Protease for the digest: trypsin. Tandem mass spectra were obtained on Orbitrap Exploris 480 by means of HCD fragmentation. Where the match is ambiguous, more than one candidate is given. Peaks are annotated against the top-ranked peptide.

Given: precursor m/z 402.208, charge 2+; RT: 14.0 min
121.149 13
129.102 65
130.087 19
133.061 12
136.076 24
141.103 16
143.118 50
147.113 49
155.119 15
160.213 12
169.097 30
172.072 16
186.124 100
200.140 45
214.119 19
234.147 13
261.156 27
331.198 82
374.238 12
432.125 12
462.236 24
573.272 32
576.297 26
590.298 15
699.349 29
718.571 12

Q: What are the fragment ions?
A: 147.113 [y1 +K], 234.147 [y2 +S], 331.198 [y3 +P], 462.236 [y4 +M], 590.298 [y5 +Q], 214.119 [b2 +NV], 129.102 [y1-H2O], 130.087 [y1-NH3], 573.272 [y5-NH3], 186.124 [a2]

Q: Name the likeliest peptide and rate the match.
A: NVQMPSK (99%)

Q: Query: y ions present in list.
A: y1, y2, y3, y4 and y5.

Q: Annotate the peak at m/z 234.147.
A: The peak at m/z 234.147 is the ion y2, which here means the last 2 residues (SK), charge 1+.

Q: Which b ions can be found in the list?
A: b2.

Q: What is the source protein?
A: Dipeptidyl peptidase 4 (DPP4, P27487), residues 506 to 512.